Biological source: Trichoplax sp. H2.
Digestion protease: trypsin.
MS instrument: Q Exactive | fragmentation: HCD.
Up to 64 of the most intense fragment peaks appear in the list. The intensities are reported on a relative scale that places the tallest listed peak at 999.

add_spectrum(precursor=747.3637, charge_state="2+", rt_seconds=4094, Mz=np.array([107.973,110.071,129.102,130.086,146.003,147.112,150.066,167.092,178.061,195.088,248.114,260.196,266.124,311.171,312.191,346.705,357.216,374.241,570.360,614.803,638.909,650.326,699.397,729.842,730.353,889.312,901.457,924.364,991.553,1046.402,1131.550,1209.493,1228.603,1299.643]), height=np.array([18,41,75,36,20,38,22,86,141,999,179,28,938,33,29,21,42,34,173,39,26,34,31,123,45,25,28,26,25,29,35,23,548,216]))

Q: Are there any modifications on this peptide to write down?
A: No, nothing to report.

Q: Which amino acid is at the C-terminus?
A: K, lysine.

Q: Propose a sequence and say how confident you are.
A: GHAPETSDEPVNLK (secure)

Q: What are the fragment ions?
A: 110.071 -> immonium H, 129.102 -> y1-H2O, 130.086 -> y1-NH3, 147.112 -> y1, 167.092 -> a2, 195.088 -> b2, 248.114 -> b3-H2O, 260.196 -> y2, 266.124 -> b3, 311.171 -> int PVN, 357.216 -> y3-NH3, 374.241 -> y3, 570.360 -> y5, 614.803 -> y11 2+, 650.326 -> y12 2+, 699.397 -> y6, 901.457 -> y8, 924.364 -> b9, 1131.550 -> y10, 1228.603 -> y11, 1299.643 -> y12

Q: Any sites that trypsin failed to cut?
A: Missed cleavages: none.

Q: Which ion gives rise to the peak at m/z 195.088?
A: The ion b2 accounts for m/z 195.088: the first 2 residues (GH), charge 1+.